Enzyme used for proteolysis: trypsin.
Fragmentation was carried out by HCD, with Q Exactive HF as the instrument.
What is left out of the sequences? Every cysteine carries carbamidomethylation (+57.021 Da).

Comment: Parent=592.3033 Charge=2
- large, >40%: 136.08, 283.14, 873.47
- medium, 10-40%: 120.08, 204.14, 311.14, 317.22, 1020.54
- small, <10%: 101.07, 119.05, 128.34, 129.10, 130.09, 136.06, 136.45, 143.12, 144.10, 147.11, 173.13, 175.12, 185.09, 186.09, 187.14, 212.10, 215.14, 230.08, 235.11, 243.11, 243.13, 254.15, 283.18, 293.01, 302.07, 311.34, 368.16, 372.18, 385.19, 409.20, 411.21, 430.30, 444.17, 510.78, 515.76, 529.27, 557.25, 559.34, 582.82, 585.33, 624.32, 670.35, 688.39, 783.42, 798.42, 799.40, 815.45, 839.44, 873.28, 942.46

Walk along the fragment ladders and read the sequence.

Since the precursor at m/z 592.3033 has charge 2+, its neutral mass is 1182.592 Da.

We read the y series from the C-terminus, starting from water plus a proton (19.018):
y1 147.11: +128.09 = K
y2 204.14: +57.03 = G
y3 317.22: +113.08 = L/I
y4 430.30: +113.08 = L/I
y5 559.34: +129.04 = E
y6 688.39: +129.05 = E
y8 873.47: +185.08 = a mass that would fit A + N, or G + Q
y9 1020.54: +147.07 = F
Whole peptide (MH+) minus the last y ion: 163.06 = Y

b fragments, read from the N-terminus, starting with one proton (1.007):
b2 311.14: +310.13 = a mass that would fit F + Y
b3 368.16: +57.02 = G

Between the cleavages of b 368.16 and y 688.39, by the precursor mass: 128.06 = Q

The match is the peptide YFGQEEILGK. Its calculated mass is 1182.592 Da. The steps do not tell L from I, so the letters chosen there are not shown by the ladders.

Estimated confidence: firm
Marked peaks:
- immonium Q, 101.07
- immonium F, 120.08
- y1-H2O, 129.10
- y1-NH3, 130.09
- immonium Y, 136.08
- y1, 147.11
- internal GQ, 186.09
- y2, 204.14
- internal EI-CO, 215.14
- internal EI, 243.13
- a2, 283.14
- b2, 311.14
- y3, 317.22
- b3, 368.16
- internal EEI, 372.18
- y4, 430.30
- internal GQEE, 444.17
- y9^2, 510.78
- y5, 559.34
- y6, 688.39
- y8, 873.47
- y9, 1020.54